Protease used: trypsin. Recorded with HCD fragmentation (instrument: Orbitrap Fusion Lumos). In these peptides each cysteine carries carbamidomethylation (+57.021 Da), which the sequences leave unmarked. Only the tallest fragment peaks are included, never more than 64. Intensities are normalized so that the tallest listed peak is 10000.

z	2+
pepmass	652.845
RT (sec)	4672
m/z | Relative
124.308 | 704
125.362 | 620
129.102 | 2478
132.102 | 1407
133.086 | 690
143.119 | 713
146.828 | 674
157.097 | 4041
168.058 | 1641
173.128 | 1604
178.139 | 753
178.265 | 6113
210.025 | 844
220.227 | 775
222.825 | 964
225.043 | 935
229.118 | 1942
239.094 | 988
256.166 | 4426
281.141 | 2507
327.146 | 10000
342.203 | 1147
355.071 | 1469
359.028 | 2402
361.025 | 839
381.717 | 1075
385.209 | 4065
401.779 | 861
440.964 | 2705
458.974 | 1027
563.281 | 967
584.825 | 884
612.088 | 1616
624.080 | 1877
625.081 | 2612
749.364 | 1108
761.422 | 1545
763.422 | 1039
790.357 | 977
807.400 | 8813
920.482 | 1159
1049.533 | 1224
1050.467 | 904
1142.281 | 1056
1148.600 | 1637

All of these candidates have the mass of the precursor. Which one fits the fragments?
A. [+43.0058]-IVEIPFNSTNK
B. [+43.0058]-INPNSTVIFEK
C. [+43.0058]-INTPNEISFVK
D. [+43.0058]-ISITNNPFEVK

A fits best.

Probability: 85%
Identified fragments:
129.102,a1
157.097,b1
256.166,b2
342.203,internal VEI
385.209,b3
563.281,y5
807.400,y7
920.482,y8
1049.533,y9
1148.600,y10